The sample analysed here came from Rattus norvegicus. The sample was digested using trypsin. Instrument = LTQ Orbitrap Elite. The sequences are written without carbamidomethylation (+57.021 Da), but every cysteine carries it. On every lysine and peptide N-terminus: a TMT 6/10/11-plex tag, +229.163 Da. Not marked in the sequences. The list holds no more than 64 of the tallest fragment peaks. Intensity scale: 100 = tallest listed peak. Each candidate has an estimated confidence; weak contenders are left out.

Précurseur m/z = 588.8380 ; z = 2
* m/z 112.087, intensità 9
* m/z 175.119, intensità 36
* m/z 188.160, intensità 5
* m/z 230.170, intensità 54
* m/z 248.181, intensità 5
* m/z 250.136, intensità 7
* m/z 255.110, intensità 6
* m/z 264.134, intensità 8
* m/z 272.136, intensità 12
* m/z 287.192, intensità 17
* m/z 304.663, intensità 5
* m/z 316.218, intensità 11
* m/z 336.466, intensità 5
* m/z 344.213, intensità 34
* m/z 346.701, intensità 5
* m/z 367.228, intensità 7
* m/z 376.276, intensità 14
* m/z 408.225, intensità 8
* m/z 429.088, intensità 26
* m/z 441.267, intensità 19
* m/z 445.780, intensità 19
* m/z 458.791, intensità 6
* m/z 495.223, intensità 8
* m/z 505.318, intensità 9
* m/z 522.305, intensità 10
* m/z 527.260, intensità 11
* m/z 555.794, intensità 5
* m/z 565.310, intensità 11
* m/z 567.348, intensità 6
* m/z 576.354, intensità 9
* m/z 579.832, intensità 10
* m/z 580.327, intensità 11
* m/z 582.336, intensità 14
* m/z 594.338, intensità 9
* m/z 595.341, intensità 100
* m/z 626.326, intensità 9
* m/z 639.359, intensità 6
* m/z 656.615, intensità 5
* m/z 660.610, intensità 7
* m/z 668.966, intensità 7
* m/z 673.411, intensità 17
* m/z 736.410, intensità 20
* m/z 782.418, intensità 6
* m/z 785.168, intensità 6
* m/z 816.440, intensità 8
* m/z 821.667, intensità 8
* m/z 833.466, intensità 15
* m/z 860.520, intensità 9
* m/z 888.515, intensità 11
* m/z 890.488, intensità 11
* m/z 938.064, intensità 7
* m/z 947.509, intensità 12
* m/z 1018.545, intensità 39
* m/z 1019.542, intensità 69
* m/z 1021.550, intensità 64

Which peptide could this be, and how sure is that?
GGPPGPPVNR
Assignment confidence: almost certain
Alternatives: none in contention

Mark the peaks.
595.341: b5, 230.170: intact tag, 175.119: y1, 344.213: b2, 736.410: y7, 441.267: b3, 287.192: b1, 833.466: y8, 582.336: y5, 272.136: y2-NH3, 888.515: b8, 565.310: y5-NH3, 890.488: y9, 316.218: a2, 580.327: precursor-NH3^2, 579.832: precursor-H2O^2, 860.520: a8, 112.087: R-NH3 immonium, 816.440: y8-NH3, 408.225: internal PPVN, 567.348: a5, 639.359: y6